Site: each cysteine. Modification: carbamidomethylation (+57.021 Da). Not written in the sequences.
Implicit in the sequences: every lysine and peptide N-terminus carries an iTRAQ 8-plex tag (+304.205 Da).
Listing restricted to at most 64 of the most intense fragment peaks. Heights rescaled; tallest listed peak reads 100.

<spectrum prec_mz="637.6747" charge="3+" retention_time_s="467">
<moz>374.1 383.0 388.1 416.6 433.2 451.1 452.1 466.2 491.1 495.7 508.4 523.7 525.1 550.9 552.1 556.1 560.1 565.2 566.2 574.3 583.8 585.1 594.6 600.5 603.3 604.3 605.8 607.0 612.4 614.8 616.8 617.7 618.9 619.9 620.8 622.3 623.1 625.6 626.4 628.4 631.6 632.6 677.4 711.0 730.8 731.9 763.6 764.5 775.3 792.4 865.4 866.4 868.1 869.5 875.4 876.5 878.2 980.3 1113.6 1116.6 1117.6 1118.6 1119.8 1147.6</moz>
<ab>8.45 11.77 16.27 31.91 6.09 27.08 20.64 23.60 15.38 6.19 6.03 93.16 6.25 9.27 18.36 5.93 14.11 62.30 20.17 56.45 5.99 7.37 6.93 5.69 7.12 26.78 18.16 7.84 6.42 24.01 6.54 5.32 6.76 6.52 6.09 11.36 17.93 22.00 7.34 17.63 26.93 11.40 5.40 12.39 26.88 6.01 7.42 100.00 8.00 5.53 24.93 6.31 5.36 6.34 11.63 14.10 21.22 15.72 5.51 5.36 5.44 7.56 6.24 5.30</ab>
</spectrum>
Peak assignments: 388.1 is b4^2+, 416.6 is b5^2+, 451.1 is y1, 466.2 is b6^2+, 491.1 is b2, 523.7 is b7^2+, 565.2 is b8-H2O^2+, 566.2 is y2, 574.3 is b8^2+, 623.1 is b9^2+, 628.4 is y9-H2O^2+, 631.6 is prec-H2O^3+, 711.0 is y10^2+, 730.8 is b11^2+, 764.5 is y4, 865.4 is y5, 866.4 is y5 isotope, 980.3 is y6
Potential peptides:
* GEFHGVDTPTDK	near certain
Modifications: only the fixed ones; Bonds covered: 9 of 11; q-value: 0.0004; Protein match: Congo red hypersensitive protein 1 (CRH1, P53301); Precursor neutral mass: 1910.002 Da; Residues whose order the peaks leave open: G1-E2, F3-H4

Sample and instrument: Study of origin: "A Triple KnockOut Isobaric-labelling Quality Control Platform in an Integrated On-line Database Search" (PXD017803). Sample from Saccharomyces cerevisiae. Proteolysis was carried out with trypsin. Note that fragmentation was by CID. The fragment scans are low resolution (about ±0.5 m/z).